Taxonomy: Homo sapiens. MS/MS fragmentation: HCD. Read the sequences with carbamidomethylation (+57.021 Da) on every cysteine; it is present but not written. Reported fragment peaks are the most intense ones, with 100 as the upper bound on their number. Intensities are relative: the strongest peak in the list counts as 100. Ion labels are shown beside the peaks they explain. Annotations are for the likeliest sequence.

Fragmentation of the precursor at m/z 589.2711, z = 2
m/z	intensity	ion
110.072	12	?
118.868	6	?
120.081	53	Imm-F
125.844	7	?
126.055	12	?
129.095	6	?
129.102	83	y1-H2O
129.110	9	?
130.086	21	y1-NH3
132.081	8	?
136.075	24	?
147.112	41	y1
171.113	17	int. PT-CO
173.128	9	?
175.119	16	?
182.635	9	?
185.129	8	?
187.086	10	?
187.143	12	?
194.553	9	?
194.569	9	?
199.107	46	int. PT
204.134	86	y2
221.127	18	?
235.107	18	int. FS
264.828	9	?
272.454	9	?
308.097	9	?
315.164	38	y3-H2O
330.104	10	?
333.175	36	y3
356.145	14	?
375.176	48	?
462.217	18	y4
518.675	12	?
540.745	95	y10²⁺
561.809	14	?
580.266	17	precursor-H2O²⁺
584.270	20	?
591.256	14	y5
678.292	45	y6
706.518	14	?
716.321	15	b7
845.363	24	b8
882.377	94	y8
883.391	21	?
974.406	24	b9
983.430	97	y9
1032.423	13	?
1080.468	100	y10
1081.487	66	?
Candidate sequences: {"PPTGFSEEEGK": "confident, 99%"}
Chemical formula: C51H76N12O20
Monoisotopic mass: 1176.5299 Da
Precursor mass error: -1.9 ppm
Explained intensity: 69%
From protein: Brevican core protein (BCAN, Q96GW7)
Taxon: Homo sapiens
Observed mass: 1176.528 Da